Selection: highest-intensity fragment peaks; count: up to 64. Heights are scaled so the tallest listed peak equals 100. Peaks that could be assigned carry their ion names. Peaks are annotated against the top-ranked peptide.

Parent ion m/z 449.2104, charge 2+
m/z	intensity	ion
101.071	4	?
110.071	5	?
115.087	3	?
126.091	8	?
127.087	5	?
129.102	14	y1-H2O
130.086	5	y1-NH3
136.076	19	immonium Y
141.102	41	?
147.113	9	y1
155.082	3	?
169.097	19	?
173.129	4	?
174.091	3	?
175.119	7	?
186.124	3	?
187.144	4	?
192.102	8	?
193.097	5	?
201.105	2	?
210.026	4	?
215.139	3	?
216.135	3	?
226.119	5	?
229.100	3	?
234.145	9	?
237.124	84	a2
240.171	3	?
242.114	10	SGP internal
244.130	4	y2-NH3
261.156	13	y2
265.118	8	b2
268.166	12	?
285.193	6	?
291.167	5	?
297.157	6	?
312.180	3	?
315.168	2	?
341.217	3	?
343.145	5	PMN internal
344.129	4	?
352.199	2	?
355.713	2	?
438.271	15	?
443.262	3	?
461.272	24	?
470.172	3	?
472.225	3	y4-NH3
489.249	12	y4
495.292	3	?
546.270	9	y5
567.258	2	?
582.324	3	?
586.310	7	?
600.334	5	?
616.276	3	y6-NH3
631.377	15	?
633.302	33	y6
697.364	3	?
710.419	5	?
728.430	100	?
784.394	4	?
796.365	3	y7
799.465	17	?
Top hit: TYSGPMNK - 0.99
Modifications: none
Chemical formula: C38H60N10O13S
Intensity explained: 36%
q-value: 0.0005
Protein match: Protein POF1B (Pof1b, Q8K4L4)
Residues: 55-62
Stretches of unproven order: P5-M6

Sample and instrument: The sample was obtained from Mus musculus. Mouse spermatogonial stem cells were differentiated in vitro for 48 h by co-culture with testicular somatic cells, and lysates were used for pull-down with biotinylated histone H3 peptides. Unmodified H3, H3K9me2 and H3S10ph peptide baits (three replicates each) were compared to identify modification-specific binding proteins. Sample details: strain: EGFP-SSC cell line; material: spermatogonial stem cell lysate; time: 48 h differentiation co-culture; extract: biotin-streptavidin peptide pull-down, on-bead digest. Protease: trypsin. Data acquired on Orbitrap Fusion Lumos. Fragments with a clear isotope pattern were recalculated as singly charged ions.